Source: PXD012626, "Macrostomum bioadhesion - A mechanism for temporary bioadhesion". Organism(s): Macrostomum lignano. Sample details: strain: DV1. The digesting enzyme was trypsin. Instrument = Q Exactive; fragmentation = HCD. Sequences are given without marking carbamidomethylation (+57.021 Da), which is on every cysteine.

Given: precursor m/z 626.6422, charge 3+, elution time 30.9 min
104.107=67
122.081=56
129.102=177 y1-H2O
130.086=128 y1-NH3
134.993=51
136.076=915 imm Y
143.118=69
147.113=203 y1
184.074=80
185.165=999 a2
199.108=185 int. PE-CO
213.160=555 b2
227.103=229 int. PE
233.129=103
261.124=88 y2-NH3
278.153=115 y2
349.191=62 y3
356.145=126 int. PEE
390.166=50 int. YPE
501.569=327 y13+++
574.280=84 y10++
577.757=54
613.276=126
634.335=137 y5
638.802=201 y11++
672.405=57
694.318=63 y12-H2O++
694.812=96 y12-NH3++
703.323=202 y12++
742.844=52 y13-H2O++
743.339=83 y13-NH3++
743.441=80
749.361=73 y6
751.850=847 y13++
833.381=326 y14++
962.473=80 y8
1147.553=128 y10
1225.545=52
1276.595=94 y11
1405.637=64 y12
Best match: LVYPEEGQNVDREAMK
Chance of being right: 99%
Modifications: none; Calculated mass: 1876.8989 Da; Mass error: +3.1 ppm; Intensity explained: 89%; Bond coverage: 11 of 15; Measured neutral mass: 1876.905 Da; Order not fixed by the main ion series: L1-V2, G7-Q8, N9-V10, R12-E13